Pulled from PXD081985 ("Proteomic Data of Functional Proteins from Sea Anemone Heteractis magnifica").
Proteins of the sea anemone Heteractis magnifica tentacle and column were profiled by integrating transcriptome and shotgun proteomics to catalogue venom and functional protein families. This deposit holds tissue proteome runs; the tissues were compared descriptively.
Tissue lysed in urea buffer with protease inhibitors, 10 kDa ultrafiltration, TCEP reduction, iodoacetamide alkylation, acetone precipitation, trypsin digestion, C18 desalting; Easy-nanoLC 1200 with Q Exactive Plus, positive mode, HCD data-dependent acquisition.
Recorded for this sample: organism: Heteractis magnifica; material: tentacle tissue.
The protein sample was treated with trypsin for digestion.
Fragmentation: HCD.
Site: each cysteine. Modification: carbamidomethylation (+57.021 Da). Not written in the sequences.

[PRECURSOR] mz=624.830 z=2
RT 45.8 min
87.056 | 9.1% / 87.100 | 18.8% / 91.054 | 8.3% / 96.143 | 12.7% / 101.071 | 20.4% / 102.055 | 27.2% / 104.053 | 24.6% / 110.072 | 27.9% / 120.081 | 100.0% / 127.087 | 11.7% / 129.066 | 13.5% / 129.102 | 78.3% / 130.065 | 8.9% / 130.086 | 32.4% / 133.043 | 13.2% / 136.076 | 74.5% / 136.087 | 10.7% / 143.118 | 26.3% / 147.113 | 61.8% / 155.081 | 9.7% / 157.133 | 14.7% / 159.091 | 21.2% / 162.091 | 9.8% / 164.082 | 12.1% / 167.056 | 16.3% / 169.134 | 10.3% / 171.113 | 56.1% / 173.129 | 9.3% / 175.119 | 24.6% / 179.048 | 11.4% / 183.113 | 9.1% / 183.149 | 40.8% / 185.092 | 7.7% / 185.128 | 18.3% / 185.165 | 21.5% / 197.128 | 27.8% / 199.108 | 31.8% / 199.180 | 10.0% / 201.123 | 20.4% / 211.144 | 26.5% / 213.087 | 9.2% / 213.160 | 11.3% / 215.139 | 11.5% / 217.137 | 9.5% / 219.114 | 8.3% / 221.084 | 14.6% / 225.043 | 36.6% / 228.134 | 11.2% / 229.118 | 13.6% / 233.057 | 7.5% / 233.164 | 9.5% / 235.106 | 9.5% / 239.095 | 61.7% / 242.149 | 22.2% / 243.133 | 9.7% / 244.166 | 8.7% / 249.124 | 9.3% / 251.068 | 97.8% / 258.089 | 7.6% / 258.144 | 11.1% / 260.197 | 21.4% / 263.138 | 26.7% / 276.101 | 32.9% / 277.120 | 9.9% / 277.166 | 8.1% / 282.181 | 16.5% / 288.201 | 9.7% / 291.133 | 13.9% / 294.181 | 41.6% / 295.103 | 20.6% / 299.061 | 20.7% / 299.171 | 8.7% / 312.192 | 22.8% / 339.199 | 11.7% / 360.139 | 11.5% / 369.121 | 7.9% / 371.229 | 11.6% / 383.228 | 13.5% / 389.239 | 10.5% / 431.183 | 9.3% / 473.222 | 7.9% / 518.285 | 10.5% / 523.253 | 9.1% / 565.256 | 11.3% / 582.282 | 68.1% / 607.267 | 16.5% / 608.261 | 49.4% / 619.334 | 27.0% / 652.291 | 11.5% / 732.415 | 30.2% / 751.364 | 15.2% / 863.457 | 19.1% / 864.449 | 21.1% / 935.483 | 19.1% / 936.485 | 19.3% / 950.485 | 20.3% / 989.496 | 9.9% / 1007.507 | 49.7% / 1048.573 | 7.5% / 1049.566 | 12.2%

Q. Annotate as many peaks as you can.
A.
mz,ion
147.11,y1 +K
260.20,y2 +L
389.24,y3 +E
518.29,y4 +E
619.33,y5 +T
732.42,y6 +L
863.46,y7 +M
950.49,y8 +S
1007.51,y9 +G
129.07,b2 +AG
242.15,b3 +L
299.17,b4 +G
129.10,y1-18
130.09,y1-17
371.23,y3-18
989.50,y9-18
101.07,a2
102.06,immonium E
104.05,immonium M

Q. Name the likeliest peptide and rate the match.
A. AGLGSMLTEELK [99%]

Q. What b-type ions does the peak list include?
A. b2, b3 and b4.

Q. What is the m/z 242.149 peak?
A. m/z 242.149 is due to b3, that is, the first 3 residues (AGL), charge 1+.